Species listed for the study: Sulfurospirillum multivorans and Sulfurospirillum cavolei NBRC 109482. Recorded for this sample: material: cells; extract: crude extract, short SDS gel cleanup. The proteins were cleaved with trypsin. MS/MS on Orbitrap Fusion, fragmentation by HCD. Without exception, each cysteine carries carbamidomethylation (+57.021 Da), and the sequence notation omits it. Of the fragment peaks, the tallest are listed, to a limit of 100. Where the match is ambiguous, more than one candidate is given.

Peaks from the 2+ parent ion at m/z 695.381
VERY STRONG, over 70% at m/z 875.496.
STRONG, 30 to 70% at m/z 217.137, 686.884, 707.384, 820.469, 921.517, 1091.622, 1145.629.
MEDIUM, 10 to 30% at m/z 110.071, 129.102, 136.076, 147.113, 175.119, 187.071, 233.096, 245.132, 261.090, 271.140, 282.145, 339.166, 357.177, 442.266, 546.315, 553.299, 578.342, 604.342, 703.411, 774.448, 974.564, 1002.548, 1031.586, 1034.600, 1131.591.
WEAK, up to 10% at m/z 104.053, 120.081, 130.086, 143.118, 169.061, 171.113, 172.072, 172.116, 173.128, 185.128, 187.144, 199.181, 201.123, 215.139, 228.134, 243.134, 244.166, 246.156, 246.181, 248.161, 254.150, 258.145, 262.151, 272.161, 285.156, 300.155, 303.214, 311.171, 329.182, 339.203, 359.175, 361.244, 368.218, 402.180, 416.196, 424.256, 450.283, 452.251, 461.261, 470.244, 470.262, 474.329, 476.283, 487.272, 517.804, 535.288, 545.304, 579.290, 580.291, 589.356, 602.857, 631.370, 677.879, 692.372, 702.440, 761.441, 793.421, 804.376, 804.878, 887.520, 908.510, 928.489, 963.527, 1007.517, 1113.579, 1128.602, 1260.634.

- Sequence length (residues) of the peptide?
  Peptide length = 13 residues.

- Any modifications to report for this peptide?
  No.

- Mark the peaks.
  104.053 imm M, 175.119 y1, 217.137 a2, 245.132 b2, 254.150 int(VTA-H2O), 258.145 int(GVT), 262.151 y2, 271.140 int(NGV), 272.161 int(VTA), 285.156 int(LNG), 311.171 int(VQT-H2O), 329.182 int(VQT), 359.175 b3, 416.196 b4, 442.266 int(VQTL), 476.283 y4, 604.342 y5, 703.411 y6, 774.448 y7, 875.496 y8, 974.564 y9, 1031.586 y10, 1128.602 b11, 1145.629 y11

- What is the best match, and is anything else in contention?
  MLNGVTAVQTLSR
Posterior probability: 99%
Lower-ranked matches: n/a
Further peaks fit a co-eluting peptide: MEEDGQIDLLTK [z=2] - 147.113 y1, 248.161 y2, 261.090 b2, 361.244 y3, 474.329 y4, 589.356 y5, 702.440 y6, 887.520 y8, 1002.548 y9, 1131.591 y10, 1260.634 y11